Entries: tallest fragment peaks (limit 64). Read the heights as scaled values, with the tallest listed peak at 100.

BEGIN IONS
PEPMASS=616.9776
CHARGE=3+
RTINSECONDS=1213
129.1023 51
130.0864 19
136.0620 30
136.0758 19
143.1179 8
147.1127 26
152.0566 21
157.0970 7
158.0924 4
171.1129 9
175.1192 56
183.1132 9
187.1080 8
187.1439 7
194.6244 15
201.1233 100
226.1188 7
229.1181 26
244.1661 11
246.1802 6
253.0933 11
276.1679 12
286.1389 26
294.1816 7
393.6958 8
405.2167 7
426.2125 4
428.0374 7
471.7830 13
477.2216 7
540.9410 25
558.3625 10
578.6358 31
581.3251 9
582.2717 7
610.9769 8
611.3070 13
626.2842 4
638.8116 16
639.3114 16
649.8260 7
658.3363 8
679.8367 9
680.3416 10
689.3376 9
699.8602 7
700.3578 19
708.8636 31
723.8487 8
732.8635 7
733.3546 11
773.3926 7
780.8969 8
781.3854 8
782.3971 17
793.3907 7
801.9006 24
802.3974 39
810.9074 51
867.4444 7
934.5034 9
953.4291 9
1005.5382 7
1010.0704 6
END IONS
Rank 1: DLGFTEEDRVENIRR
Certainty: 0.99
Modifications: none
Formula: C77H125N25O28
Calculated monoisotopic mass: 1847.9126 Da
Precursor mass error: -0.9 ppm
Intensity explained: 52%
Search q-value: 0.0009
Peak labels: internal LG-CO (143.1179); y1-NH3 (158.0924); internal LG (171.1129); y1 (175.1192); a2 (201.1233); b2 (229.1181); b3 (286.1389); y7²⁺ (471.7830); y13³⁺ (540.9410); y14³⁺ (578.6358); precursor-H2O³⁺ (610.9769); precursor-NH3³⁺ (611.3070); y10-NH3²⁺ (649.8260); y10²⁺ (658.3363); y11-H2O²⁺ (699.8602); y11²⁺ (708.8636); y12-H2O²⁺ (773.3926); y12²⁺ (782.3971); y13-H2O²⁺ (801.9006); y13-NH3²⁺ (802.3974); y13²⁺ (810.9074); y14²⁺ (867.4444)

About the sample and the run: Species of origin: Caulobacter vibrioides NA1000. Conditions of this sample: strain: NA1000; material: cells; genotype: wild type; time: exponential phase; medium: PYE; extract: SCX fraction, IMAC phosphopeptide enrichment. The proteins were cleaved with trypsin. Note that the data were acquired on Q Exactive with HCD fragmentation.